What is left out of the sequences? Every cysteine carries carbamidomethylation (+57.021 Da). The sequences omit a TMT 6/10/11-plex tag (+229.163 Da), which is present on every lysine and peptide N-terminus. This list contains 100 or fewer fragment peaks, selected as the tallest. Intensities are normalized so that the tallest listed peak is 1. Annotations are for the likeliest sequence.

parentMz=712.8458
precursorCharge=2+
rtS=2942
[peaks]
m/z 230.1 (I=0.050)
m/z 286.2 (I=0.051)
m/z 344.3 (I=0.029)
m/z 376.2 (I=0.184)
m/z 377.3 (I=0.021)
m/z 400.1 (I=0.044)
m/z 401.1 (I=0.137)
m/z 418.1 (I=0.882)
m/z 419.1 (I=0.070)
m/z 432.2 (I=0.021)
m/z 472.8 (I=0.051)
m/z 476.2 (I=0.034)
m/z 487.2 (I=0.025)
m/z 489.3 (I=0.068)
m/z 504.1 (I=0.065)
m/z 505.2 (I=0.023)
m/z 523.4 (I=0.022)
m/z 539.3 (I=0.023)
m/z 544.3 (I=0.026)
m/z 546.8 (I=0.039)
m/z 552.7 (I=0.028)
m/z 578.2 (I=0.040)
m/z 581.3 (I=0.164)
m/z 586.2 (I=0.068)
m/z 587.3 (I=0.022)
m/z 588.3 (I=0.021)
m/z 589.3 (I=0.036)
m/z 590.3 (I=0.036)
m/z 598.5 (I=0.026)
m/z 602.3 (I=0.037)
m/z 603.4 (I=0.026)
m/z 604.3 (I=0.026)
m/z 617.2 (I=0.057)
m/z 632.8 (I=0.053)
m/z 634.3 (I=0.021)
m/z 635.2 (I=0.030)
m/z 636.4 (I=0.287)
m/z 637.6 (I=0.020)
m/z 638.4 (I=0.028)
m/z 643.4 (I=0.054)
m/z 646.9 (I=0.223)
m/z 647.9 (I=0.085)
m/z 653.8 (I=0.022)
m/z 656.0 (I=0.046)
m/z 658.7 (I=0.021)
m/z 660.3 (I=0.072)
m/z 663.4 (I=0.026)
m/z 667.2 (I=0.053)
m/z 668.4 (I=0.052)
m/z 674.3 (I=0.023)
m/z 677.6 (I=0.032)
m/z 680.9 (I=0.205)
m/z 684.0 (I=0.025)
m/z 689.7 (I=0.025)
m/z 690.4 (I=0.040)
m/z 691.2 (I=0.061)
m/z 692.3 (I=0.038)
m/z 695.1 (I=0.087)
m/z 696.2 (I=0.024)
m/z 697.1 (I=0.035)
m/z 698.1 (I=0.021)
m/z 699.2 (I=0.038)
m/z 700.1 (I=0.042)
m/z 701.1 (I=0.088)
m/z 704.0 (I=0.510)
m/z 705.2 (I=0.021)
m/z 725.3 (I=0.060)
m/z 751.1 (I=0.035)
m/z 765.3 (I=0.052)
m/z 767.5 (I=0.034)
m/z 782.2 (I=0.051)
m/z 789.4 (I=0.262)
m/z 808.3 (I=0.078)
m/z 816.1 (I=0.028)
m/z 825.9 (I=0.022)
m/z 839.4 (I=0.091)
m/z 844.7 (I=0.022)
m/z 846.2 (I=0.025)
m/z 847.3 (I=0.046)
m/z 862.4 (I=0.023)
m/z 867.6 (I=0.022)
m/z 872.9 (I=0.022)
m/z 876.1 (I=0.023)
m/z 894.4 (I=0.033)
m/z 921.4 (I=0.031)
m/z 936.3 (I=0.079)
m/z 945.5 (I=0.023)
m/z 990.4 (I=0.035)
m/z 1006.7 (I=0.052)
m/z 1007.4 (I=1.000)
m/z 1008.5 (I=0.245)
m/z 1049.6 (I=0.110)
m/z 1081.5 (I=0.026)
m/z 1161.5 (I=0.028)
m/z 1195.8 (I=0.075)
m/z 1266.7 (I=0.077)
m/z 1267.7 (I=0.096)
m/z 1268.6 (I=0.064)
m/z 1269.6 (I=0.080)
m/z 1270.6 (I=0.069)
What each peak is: y4 at 418.1; y5 at 489.3; y6 at 586.2; y9 at 847.3; b3 at 578.2; b4 at 725.3; b5 at 782.2; b6 at 839.4; b8 at 1007.4; b10 at 1161.5; y4-H2O at 400.1; y4-NH3 at 401.1; b5-NH3 at 765.3; b8-NH3 at 990.4; precursor-H2O++ at 704.0; y4 iso1 at 419.1; y6 iso1 at 587.3; b8 iso1 at 1008.5
Top hit: SFNFGGPAPGMN - 99%
Molecular formula: C61[13C]4H94N15[15N]O18S; Theoretical neutral mass: 1423.6757 Da; Matched intensity: 44%; Bonds covered: 7 of 11; Species: Homo sapiens; Stretches of unproven order: S1-N3, P9-G10, M11-N12

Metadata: The material is from Homo sapiens. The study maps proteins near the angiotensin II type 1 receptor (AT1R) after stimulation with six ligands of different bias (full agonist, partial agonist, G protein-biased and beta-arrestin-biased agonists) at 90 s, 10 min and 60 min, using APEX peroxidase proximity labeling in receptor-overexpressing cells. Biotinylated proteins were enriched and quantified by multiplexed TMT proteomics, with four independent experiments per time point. Conditions of this sample: material: cells (streptavidin-enriched proximity-labeled proteins); genotype: doxycycline-inducible AT1R-APEX overexpression; extract: biotin-streptavidin enrichment; method: TMT multiplexed labeling, Orbitrap. Protease: trypsin. Fragmentation: CID. Fragment m/z values are accurate only to about 0.5.